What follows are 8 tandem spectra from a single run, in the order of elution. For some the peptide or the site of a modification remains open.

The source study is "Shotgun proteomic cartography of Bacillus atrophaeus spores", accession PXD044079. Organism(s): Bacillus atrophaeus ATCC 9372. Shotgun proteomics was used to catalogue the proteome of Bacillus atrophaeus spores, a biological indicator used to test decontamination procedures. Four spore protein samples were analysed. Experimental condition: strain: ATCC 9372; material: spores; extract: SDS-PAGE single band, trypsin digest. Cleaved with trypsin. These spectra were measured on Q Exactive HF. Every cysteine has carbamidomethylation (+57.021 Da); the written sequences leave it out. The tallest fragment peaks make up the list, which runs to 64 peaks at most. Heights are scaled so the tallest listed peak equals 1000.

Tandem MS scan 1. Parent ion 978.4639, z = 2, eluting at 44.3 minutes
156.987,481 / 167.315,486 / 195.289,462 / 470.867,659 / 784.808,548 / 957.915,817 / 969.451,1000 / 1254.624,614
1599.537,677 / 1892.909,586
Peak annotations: parent-18^2 at 969.451 | y11 at 1254.624 | b15^2 at 784.808
Peptide matches:
1) ASEGIEDHEEAGVEDLKK 0.60
2) something unlisted 0.40

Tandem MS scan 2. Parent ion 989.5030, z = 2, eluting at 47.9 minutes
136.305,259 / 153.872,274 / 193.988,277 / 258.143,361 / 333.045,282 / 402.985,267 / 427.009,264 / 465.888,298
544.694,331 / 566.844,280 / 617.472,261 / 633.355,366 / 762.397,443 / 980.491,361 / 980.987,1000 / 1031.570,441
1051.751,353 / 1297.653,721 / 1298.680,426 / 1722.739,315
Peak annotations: parent-17^2 at 980.987 | y12 at 1297.653 | y7 at 762.397 | y10 at 1031.570 | y6 at 633.355 | y2-17 at 258.143 | parent-18^2 at 980.491
Peptide matches:
1) APNGQNVHEGLVESGTLQK 0.60
2) something unlisted 0.40

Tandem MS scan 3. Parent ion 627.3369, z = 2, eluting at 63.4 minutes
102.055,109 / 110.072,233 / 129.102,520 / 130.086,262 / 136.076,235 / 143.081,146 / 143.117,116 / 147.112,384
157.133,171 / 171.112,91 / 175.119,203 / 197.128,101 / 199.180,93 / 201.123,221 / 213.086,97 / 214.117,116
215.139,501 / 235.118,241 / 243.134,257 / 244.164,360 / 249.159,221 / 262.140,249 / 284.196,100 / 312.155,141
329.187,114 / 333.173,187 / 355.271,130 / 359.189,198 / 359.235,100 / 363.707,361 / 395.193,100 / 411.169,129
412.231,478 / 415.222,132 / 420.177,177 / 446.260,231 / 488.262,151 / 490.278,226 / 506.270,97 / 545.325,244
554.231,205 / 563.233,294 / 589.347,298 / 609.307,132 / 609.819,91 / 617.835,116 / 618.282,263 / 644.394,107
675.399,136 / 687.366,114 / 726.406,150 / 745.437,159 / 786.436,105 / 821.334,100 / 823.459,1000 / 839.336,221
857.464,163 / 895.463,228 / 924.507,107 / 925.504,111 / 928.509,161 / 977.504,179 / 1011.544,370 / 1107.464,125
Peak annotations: y7 at 823.459 | a2 at 215.139 | y7^2 at 412.231 | y9 at 1011.544 | y6^2 at 363.707 | y5 at 589.347 | b2 at 243.134 | Imm-H at 110.072 | y4 at 490.278 | y1 at 175.119 | y6 at 726.406 | b3-18 at 312.155 | y8 13C at 925.504 | a1 at 102.055 | y8 at 924.507 | y3 at 359.235 | y9^2 at 506.270
Peptide matches:
1) ELSTPHVMALR 0.99
Looks chimeric with: IGDHLKGIGDQTVVIADK, 3+, precursor 627.01. Ions: y1 at 147.112 | b2 at 171.112 | y2 at 262.140 | y3 at 333.173 | y4 at 446.260 | y5 at 545.325 | y6 at 644.394

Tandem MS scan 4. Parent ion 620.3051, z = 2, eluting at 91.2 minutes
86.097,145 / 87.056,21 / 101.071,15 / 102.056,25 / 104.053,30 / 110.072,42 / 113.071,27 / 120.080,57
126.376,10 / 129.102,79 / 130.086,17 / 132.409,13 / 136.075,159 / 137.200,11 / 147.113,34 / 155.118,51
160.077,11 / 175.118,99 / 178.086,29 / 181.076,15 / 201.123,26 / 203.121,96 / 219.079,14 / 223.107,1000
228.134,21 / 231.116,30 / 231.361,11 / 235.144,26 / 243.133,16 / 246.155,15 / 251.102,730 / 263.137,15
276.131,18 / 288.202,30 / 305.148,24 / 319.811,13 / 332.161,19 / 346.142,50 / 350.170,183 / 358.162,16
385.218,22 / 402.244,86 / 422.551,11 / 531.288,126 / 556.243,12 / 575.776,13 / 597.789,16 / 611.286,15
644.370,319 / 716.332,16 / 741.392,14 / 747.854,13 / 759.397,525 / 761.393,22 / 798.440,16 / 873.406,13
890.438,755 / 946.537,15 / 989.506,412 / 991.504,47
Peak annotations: a2 at 223.107 | y7 at 890.438 | b2 at 251.102 | y6 at 759.397 | y8 at 989.506 | y5 at 644.370 | b3 at 350.170 | Imm-Y at 136.075 | Imm-L/I at 86.097 | y4 at 531.288 | y1 at 175.118 | int VM-28 at 203.121 | y3 at 402.244 | int VMD at 346.142 | int VM at 231.116 | Imm-M at 104.053 | y2 at 288.202 | int YV-28 at 235.144 | Imm-E at 102.056 | y3-17 at 385.218 | int NI at 228.134 | Imm-N at 87.056 | b3-18 at 332.161 | int LE at 243.133 | int DLE at 358.162 | int YV at 263.137 | y6-18 at 741.392 | y7-17 at 873.406
Peptide matches:
1) SYVMDLENIR 0.99

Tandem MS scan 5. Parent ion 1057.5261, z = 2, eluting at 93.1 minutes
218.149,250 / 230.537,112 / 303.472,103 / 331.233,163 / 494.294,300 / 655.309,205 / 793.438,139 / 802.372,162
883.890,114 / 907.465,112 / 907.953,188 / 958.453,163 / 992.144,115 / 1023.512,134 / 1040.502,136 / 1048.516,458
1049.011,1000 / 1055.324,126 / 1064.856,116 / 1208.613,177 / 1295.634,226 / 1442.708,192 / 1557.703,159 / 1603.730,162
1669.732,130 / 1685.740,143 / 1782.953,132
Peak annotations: parent-17^2 at 1049.011 | parent-18^2 at 1048.516 | y4 at 494.294 | y2 at 218.149 | y12 at 1295.634 | b6-17 at 655.309 | y13 at 1442.708 | y11 at 1208.613 | y3 at 331.233 | b7-17 at 802.372 | b15-17 at 1603.730 | y7 at 793.438 | y9 at 1023.512 | b16-17^2 at 883.890 | y16^2 at 907.465
Peptide matches:
1) QATKQDFSNATELADYLAK 0.90

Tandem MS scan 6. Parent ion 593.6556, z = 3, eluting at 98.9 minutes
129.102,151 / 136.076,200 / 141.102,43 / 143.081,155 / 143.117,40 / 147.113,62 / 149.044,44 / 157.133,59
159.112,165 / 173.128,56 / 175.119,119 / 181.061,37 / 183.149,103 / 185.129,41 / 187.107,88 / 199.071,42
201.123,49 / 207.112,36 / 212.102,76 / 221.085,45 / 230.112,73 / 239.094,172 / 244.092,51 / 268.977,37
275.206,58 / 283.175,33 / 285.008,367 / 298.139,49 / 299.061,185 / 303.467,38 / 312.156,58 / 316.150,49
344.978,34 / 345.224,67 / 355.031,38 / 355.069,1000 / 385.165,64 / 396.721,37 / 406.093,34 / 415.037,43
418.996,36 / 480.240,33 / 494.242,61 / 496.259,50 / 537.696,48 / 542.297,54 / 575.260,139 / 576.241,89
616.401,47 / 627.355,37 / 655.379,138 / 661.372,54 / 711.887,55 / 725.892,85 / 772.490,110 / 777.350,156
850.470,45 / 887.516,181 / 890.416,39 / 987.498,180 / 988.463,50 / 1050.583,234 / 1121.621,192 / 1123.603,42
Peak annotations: y9 at 1050.583 | Imm-Y at 136.076 | y10 at 1121.621 | y8 at 887.516 | b2 at 143.081 | y1-18 at 129.102 | y7 at 772.490 | y13^2 at 725.892 | b3-18 at 212.102 | b3 at 230.112 | y1 at 147.113 | y2 at 275.206 | y12^2 at 661.372 | int SVE-18 at 298.139 | int SVE at 316.150 | y5 at 616.401
Peptide matches:
1) AASVESLAYDGVDLIKK 0.99

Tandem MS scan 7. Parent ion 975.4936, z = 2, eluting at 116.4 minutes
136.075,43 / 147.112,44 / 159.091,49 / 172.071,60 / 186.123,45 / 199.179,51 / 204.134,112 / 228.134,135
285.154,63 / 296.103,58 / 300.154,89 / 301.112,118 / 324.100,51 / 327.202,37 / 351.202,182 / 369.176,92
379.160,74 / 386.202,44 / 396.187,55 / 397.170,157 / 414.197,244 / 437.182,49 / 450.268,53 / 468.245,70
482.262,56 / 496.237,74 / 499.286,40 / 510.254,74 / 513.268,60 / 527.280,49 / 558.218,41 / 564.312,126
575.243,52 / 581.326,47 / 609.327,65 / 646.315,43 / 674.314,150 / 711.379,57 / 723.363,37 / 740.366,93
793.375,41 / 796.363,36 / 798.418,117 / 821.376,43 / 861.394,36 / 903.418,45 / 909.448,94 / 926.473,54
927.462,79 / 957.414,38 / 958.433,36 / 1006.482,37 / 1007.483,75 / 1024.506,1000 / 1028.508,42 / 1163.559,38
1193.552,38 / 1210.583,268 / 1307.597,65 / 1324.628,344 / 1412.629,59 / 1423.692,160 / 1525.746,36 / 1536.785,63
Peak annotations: y9 at 1024.506 | y11 at 1324.628 | y10 at 1210.583 | b4 at 414.197 | y3 at 351.202 | y12 at 1423.692 | b4-17 at 397.170 | int PESFNV at 674.314 | b2 at 228.134 | y5 at 564.312 | int NGE at 301.112 | y7 at 798.418 | y2 at 204.134 | b8-17 at 909.448 | int GEL at 300.154 | y8 at 927.462 | y9-17 at 1007.483 | b5-17 at 510.254 | b6-17 at 609.327 | y11-17 at 1307.597 | b3 at 285.154 | y13 at 1536.785 | int NG at 172.071 | y6 at 711.379 | b4-18 at 396.187 | b8 at 926.473 | y4 at 450.268 | int PESFN at 575.243 | b5 at 527.280 | Imm-W at 159.091 | y2-18 at 186.123 | y1 at 147.112 | a4 at 386.202 | a5 at 499.286 | y10-17 at 1193.552 | int LVN at 327.202 | b7-17 at 723.363
Peptide matches:
1) LNGELVNWPESFNVFGK 0.99

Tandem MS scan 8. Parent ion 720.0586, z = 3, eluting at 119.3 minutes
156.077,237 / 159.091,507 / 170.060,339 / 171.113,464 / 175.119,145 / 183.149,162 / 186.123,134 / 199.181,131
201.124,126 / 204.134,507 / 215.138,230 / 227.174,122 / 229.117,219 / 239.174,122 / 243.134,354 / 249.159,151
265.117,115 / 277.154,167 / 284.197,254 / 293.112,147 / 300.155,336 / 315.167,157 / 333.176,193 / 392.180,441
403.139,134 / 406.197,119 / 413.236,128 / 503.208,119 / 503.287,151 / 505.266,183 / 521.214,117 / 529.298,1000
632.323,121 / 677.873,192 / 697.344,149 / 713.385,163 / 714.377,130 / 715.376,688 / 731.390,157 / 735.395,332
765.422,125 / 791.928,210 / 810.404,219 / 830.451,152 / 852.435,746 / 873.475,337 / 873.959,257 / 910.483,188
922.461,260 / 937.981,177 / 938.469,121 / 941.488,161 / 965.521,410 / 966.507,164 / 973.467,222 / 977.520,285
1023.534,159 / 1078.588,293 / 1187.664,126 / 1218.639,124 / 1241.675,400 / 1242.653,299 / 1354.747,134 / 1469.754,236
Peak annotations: y5 at 529.298 | y7 at 852.435 | y6 at 715.376 | Imm-W at 159.091 | y2 at 204.134 | b2 at 171.113 | int YLD at 392.180 | y8 at 965.521 | y10 at 1241.675 | int LE at 243.134 | y14^2 at 873.475 | int GLE at 300.155 | y12^2 at 735.395 | y9 at 1078.588 | b3 at 284.197 | y12 at 1469.754 | int LE-28 at 215.138 | int LD at 229.117 | y13^2 at 791.928 | y3 at 333.176 | y11^2 at 677.873 | int YLDL at 505.266 | y15^2 at 937.981 | int YL at 277.154 | b12-18^2 at 713.385 | y3-18 at 315.167 | int YL-28 at 249.159 | int EY at 293.112 | y2-18 at 186.123 | y11 at 1354.747 | int LI-28 at 199.181 | parent-17^3 at 714.377 | b4 at 413.236 | int LD-28 at 201.124 | int LI at 227.174 | int LEY at 406.197 | int EY-28 at 265.117
Peptide matches:
1) LGLEYLDLYLIHWPVEGK 0.99